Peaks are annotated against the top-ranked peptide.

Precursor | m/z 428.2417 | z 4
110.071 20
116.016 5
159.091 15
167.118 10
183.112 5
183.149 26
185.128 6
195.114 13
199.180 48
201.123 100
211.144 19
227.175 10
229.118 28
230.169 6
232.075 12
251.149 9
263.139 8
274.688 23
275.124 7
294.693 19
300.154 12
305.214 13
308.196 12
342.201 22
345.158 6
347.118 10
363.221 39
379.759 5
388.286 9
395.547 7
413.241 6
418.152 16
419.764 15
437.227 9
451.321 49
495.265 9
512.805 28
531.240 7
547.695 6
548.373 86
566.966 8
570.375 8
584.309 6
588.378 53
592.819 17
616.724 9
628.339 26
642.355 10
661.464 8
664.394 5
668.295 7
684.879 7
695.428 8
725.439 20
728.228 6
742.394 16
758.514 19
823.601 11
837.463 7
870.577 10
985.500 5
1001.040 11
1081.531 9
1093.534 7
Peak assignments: 110.071 immonium H, 159.091 immonium W, 185.128 int IA, 199.180 a2, 201.123 int LD-CO, 227.175 b2, 229.118 int LD, 232.075 int AC[Carbamidomethyl], 251.149 int IH, 275.124 int HH, 294.693 y2 2+, 300.154 int DIA, 305.214 whole tag, 342.201 b3, 345.158 int IAC[Carbamidomethyl], 347.118 int C[Carbamidomethyl]W, 363.221 y3 2+, 395.547 y6 3+, 413.241 int LDIA, 418.152 int AC[Carbamidomethyl]W, 419.764 y4 2+, 437.227 int WIH, 451.321 y1, 495.265 y9 3+, 512.805 y5 2+, 531.240 int IAC[Carbamidomethyl]W, 584.309 y6-NH3 2+, 588.378 y2, 592.819 y6 2+, 628.339 y7 2+, 684.879 y8 2+, 725.439 y3, 742.394 y9 2+
Match: LLDIAC[Carbamidomethyl]WIHHK[TMTpro] (99%)
Mods: carbamidomethylation on C6 and a TMTpro tag on K11; Chemical formula: C73[13C]7H125N19[15N]2O18S; Calculated mass: 1708.9408 Da; Precursor mass error: -1.8 ppm; Intensity explained: 64%; Bond coverage: 9 of 10; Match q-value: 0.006; Protein match: Cathepsin D (CTSD, P07339); Position in protein: 112-122; Protein's organism: Homo sapiens; Residues whose order the peaks leave open: none

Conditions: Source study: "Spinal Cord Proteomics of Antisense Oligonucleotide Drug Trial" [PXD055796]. Sample organism: Homo sapiens. Cleavage enzyme: trypsin. Fragmentation: HCD; instrument: Orbitrap Astral.